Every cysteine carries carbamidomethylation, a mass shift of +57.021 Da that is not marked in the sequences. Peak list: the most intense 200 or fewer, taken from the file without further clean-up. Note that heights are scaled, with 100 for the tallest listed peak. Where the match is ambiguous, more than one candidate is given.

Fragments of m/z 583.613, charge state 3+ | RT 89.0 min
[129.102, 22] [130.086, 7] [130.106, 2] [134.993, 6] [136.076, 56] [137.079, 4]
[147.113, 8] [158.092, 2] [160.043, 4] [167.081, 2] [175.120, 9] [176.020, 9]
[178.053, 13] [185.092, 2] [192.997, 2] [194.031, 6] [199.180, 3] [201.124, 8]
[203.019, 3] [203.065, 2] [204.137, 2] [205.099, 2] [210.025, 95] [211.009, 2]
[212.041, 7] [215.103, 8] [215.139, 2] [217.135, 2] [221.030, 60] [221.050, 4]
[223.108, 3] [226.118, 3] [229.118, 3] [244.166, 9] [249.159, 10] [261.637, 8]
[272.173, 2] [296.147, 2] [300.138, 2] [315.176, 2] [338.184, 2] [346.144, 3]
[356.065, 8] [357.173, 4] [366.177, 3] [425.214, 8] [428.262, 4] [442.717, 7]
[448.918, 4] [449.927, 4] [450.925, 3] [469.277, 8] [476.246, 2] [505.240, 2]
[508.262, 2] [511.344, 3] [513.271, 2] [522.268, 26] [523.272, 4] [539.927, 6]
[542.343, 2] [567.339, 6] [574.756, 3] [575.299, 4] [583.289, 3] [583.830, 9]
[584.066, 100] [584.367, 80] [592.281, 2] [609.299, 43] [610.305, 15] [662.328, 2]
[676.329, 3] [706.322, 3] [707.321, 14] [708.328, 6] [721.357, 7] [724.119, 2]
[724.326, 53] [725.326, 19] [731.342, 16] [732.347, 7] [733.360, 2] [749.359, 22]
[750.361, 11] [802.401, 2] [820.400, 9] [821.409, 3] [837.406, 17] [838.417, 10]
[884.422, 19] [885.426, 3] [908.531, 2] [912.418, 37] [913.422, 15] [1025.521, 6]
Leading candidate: ASRPYSSYLDSPSYR
ID confidence: confident
Competing matches: none found
Modified residues: none; Chemical formula: C77H113N21O26; Intensity explained: 44%; Backbone bonds with an ion: 11 of 14; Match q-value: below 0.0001; Protein: Mf5 protein (Mf, Q9VFC7); Protein's organism: Drosophila melanogaster; Observed mass: 1747.817 Da; Residues the ladder does not order: A1-R3, P4-Y5
Assigned peaks: 136.076 immonium Y; 724.326 y_6; 609.299 y_5; 912.418 b_8; 522.268 y_4; 749.359 b_7; 884.422 a_8; 725.326 y_6 iso1; 837.406 y_7; 731.342 b_7-18; 913.422 b_8 iso1; 610.305 y_5 iso1; 750.361 b_7 iso1; 838.417 y_7 iso1; 175.120 y_1; 820.400 y_7-17; 201.124 int LD-28; 261.637 y_4(2+); 425.214 y_3; 732.347 b_7-18 iso1; 721.357 a_7; 1025.521 b_9; 575.299 b_5; 523.272 y_4 iso1; 137.079 immonium Y iso1; 821.409 y_7-17 iso1; 366.177 b_7-18(2+); 229.118 int LD; 706.322 b_13(2+); 885.426 a_8 iso1; 203.065 int DS; 505.240 y_4-17; 315.176 b_3; 662.328 b_6; 338.184 y_2; 592.281 y_5-17; 296.147 y_5-18(2+); 158.092 b_3(2+); 185.092 int SP; 167.081 int SP-18

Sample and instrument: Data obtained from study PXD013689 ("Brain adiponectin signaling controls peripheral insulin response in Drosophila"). This sample is of Drosophila melanogaster origin. Sample conditions: material: whole larvae lysate; extract: anti-Myc immunoprecipitation. Enzymatic digestion was performed using trypsin. The data come from Q Exactive.